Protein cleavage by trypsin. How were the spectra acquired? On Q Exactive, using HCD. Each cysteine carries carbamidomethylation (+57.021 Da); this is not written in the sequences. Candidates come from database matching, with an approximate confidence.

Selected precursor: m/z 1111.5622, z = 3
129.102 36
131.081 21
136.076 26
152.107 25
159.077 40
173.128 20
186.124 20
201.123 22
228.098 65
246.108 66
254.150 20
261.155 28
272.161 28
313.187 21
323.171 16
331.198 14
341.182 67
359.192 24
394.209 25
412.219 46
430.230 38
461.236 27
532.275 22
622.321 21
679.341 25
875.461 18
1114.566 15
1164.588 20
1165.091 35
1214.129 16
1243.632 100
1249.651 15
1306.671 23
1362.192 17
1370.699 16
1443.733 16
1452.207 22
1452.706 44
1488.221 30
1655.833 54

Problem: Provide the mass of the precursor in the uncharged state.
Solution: 3331.665 Da, obtained as 3 × (m/z − 1.00728).

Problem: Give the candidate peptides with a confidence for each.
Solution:
* SASLAYQNAVTAVSEGKPDSIPAAEK[Crotonyl]FAAENK - 99%

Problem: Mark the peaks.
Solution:
129.102  y1-H2O
131.081  y2^2
136.076  immonium Y
159.077  b2
173.128  SL-CO internal
186.124  GK internal
201.123  SL internal
228.098  b3-H2O
246.108  b3
254.150  ASL-H2O internal
261.155  y2
272.161  ASL internal
331.198  a4
341.182  b4-H2O
359.192  b4
412.219  b5-H2O
430.230  b5
461.236  y4
532.275  y5
622.321  y11^2
679.341  y6
875.461  y7
1164.588  y22^2
1165.091  b24^2
1214.129  y23^2
1243.632  y11
1249.651  y24^2
1306.671  y25^2
1362.192  y26-NH3^2
1370.699  y26^2
1443.733  y13
1452.207  y27^2
1452.706  y27^2+i
1655.833  y15

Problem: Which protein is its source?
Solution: Ancillary SecYEG translocon subunit (yfgM, P76576), residues 52 to 83.

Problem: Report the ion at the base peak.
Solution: m/z 1243.632 is labelled y11, which refers to the last 11 residues (PAAEKFAAENK), charge 1+.